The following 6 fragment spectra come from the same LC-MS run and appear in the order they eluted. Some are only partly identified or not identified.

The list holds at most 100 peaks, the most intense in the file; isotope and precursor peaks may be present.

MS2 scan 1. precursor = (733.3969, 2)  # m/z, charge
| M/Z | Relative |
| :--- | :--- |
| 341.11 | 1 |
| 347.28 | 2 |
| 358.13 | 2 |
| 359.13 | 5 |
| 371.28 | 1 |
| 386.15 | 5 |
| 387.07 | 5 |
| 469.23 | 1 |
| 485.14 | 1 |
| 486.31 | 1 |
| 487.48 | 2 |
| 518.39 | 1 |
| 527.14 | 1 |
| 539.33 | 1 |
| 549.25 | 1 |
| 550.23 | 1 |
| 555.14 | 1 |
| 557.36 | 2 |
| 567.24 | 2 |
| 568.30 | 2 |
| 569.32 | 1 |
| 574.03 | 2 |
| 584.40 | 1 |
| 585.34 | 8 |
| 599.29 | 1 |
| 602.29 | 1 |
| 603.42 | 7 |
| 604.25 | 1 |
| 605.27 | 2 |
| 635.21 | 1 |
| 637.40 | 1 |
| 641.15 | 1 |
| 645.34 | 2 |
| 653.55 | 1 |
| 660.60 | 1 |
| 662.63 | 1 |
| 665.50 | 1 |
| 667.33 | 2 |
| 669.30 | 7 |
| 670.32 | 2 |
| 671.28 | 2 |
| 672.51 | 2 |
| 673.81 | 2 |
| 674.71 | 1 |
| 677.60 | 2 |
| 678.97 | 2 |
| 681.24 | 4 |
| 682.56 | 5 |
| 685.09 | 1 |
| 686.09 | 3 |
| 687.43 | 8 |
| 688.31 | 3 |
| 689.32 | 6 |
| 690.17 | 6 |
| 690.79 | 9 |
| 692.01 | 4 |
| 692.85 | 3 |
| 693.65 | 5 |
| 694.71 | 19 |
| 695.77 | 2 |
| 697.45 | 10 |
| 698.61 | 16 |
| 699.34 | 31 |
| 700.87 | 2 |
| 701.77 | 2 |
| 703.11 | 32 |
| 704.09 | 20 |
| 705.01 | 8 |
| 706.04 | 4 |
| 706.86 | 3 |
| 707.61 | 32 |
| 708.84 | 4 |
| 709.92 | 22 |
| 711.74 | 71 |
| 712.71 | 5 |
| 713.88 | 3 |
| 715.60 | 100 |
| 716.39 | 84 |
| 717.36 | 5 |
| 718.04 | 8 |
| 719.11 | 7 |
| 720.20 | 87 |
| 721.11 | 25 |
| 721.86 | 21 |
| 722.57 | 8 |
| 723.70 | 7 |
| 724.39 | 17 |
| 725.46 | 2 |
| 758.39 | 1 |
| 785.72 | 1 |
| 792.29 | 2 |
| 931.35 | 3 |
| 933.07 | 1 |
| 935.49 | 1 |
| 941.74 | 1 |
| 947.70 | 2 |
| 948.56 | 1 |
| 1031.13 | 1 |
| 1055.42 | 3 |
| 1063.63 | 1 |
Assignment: no peptide assigned

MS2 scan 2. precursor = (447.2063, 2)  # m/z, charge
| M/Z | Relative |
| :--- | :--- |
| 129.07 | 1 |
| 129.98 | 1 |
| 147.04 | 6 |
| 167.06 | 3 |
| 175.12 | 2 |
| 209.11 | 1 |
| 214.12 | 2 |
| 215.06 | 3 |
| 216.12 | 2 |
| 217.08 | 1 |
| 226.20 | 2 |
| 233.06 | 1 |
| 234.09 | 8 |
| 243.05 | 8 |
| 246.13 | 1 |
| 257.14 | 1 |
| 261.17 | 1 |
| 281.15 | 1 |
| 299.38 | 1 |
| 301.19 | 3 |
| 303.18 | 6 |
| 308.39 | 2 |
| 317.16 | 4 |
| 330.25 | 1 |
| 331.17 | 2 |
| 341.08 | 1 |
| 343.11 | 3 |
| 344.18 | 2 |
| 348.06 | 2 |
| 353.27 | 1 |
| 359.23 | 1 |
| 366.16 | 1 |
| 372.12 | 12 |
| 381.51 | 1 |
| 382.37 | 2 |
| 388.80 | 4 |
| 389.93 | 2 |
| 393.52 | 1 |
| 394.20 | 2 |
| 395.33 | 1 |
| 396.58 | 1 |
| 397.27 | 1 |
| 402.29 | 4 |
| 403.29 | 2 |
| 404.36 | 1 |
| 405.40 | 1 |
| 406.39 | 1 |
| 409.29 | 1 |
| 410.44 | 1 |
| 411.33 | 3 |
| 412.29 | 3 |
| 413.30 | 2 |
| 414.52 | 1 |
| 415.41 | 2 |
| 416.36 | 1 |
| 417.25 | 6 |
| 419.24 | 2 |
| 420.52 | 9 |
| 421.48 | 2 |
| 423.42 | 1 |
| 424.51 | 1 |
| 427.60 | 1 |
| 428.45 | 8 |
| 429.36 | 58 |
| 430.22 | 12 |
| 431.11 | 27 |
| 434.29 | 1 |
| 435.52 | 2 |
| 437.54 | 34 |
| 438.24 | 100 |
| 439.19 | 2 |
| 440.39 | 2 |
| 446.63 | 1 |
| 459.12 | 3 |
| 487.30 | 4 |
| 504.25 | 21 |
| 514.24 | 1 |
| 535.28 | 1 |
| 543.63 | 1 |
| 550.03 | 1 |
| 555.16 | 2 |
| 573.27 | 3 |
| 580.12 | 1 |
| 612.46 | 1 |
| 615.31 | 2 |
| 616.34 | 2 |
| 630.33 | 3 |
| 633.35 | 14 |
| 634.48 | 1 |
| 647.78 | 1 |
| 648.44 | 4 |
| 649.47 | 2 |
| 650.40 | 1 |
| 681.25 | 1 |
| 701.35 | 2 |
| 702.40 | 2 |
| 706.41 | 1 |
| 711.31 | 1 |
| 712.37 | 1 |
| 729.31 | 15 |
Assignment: EMESNGVK [98%]
Ion assignments:
147.04,y1
243.05,b2-H2O
303.18,y3
317.16,y6++
372.12,b3-H2O
417.25,y4
438.24,prec-H2O++
459.12,b4-H2O
487.30,y5-NH3
504.25,y5
573.27,b5-H2O
615.31,y6-H2O
616.34,y6-NH3
633.35,y6
634.48,y6 isotope
729.31,b7-H2O

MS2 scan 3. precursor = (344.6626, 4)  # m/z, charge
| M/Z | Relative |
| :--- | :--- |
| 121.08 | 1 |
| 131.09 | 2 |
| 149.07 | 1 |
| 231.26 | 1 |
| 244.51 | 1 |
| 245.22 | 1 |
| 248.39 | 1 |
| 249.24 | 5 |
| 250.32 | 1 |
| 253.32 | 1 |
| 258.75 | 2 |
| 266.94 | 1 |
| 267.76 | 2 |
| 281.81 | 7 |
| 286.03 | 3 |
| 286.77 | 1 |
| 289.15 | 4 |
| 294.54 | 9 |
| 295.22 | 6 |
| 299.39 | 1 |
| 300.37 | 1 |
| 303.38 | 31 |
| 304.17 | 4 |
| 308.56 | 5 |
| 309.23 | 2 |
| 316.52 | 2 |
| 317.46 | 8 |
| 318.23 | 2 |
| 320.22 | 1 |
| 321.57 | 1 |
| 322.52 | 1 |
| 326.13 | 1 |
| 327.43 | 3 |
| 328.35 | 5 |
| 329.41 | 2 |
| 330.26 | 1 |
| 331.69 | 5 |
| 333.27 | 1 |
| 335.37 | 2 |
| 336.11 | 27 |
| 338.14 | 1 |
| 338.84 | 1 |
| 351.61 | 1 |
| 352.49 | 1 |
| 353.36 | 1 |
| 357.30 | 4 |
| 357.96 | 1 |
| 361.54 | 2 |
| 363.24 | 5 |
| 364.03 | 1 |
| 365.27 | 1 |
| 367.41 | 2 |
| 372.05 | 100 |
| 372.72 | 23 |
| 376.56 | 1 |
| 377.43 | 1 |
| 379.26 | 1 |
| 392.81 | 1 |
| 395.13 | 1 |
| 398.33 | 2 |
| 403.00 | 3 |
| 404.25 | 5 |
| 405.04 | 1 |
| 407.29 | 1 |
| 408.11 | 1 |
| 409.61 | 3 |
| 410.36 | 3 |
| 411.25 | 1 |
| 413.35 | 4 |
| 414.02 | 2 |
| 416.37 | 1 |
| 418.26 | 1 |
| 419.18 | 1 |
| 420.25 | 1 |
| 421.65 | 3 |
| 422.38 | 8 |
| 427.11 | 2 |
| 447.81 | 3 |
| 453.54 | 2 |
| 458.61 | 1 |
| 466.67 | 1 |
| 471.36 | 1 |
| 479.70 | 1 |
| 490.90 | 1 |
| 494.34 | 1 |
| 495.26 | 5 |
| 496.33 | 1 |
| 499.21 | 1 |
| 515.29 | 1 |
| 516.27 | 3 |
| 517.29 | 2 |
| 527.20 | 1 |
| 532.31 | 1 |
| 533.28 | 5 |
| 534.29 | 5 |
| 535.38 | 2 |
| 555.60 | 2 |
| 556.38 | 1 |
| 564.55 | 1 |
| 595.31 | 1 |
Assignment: no peptide assigned

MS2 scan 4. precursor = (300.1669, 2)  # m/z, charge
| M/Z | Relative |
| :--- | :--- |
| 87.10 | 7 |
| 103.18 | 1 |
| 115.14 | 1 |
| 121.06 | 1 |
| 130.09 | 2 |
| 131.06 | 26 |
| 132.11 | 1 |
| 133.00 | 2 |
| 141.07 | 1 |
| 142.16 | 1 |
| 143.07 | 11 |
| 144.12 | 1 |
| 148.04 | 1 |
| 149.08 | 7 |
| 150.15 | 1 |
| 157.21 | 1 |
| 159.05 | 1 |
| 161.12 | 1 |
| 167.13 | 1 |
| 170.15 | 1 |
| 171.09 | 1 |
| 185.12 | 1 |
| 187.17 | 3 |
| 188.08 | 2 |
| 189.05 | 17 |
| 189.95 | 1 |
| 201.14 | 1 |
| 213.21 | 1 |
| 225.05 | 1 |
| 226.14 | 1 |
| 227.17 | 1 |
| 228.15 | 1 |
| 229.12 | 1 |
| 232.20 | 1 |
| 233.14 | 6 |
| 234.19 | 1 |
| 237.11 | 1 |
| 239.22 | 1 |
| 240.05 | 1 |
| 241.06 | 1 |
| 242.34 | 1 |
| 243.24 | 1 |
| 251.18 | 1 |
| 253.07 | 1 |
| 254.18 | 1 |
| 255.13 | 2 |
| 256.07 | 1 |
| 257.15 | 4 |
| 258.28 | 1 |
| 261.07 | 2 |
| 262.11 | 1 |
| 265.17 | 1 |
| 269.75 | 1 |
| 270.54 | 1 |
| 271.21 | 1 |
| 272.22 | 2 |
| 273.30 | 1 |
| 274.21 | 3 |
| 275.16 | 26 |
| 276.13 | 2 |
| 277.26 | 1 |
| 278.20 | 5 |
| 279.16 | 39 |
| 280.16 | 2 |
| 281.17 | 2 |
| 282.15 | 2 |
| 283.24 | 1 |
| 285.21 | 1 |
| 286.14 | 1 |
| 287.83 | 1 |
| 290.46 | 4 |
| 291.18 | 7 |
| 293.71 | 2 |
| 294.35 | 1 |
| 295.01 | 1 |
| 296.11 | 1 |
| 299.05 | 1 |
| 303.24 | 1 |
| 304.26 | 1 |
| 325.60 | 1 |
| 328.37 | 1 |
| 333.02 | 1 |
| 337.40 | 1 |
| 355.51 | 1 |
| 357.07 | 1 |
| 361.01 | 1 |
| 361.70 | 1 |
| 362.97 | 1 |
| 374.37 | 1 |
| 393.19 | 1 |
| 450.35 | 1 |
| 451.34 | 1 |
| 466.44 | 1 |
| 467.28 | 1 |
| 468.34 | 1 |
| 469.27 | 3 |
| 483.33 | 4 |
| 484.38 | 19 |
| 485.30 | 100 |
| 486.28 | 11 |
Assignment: unknown

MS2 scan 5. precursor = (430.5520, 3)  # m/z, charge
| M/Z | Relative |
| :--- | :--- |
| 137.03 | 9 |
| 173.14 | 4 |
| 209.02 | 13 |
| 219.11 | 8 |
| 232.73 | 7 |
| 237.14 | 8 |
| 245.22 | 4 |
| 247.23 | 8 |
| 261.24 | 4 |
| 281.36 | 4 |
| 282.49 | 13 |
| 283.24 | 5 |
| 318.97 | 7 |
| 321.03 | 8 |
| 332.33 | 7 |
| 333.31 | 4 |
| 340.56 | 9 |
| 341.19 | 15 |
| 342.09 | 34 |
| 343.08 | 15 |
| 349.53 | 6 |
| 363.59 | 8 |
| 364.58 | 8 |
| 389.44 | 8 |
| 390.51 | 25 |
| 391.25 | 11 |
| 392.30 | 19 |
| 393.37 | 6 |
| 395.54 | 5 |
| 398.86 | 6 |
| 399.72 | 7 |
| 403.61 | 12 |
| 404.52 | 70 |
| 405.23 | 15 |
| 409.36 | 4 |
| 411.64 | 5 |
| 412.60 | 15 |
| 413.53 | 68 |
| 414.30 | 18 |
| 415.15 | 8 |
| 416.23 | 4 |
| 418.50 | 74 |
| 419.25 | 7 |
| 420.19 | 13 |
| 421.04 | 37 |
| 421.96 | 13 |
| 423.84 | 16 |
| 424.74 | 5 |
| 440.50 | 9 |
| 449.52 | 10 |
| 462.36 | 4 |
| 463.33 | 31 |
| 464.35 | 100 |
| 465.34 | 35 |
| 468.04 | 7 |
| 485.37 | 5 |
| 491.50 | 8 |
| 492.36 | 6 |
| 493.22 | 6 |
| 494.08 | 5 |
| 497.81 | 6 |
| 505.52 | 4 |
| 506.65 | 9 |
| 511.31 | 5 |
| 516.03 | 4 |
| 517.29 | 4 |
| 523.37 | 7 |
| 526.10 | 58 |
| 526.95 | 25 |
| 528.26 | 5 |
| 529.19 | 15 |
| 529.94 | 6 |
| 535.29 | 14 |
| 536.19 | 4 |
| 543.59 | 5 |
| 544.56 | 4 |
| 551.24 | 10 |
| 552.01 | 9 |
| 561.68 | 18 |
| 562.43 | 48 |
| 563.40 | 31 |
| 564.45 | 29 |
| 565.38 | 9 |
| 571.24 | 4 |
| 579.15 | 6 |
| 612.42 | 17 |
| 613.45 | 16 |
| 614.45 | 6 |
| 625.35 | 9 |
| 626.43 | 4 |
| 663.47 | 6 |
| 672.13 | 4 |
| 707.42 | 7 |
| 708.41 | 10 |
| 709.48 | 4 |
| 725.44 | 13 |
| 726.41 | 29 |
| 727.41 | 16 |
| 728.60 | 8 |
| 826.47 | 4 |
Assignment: none found

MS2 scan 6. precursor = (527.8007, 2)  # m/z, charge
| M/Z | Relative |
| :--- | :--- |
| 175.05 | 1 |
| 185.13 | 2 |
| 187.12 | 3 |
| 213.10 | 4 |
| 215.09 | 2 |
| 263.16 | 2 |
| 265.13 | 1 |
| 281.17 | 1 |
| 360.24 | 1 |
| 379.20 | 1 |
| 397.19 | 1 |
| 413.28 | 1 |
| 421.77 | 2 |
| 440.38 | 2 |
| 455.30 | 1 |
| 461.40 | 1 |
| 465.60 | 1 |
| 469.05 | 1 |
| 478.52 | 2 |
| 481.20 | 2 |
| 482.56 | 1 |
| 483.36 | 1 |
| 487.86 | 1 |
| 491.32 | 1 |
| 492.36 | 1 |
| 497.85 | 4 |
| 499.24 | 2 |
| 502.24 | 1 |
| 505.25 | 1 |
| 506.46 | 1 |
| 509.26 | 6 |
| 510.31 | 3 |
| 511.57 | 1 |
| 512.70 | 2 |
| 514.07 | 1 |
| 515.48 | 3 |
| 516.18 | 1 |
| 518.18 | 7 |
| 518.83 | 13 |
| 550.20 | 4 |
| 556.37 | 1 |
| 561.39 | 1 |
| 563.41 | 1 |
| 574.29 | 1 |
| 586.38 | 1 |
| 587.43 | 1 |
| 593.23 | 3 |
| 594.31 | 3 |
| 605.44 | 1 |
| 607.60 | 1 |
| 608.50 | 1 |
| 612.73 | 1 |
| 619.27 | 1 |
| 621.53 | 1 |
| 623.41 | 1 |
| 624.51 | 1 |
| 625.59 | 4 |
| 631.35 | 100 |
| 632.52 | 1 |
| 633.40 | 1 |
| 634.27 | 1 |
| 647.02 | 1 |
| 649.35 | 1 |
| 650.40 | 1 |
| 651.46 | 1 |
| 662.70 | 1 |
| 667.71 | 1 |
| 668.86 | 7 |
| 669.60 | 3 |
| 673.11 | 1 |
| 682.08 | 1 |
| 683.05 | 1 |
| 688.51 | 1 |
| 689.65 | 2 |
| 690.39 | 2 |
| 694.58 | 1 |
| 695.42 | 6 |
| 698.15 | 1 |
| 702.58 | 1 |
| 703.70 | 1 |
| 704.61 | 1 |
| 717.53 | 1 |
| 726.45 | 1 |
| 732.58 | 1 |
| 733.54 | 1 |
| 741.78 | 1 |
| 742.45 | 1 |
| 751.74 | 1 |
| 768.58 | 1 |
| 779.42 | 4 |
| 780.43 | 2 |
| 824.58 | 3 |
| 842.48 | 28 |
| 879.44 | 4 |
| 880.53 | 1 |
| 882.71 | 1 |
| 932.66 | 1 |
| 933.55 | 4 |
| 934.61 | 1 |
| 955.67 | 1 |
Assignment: VLFTINYGK [75%] / another sequence or form [25%]
Ion assignments:
185.13,a2
187.12,y2-NH3
213.10,b2
421.77,y7++
481.20,y4
518.83,prec-H2O++
695.42,y6
842.48,y7

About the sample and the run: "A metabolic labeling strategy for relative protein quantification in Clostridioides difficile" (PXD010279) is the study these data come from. In terms of species, the sample is from Clostridioides difficile 630. Sample details: strain: 630Δerm; material: cells; extract: cytosolic protein fraction; medium: brain heart infusion (BHI) complex medium; time: late exponential phase; internal standard: 15N-labelled cells grown on 15N-CDCM. For digestion, trypsin was used. The measurements used LTQ Orbitrap Velos as the mass spectrometer and CID for fragmentation. The fragment scans are low resolution (about ±0.5 m/z).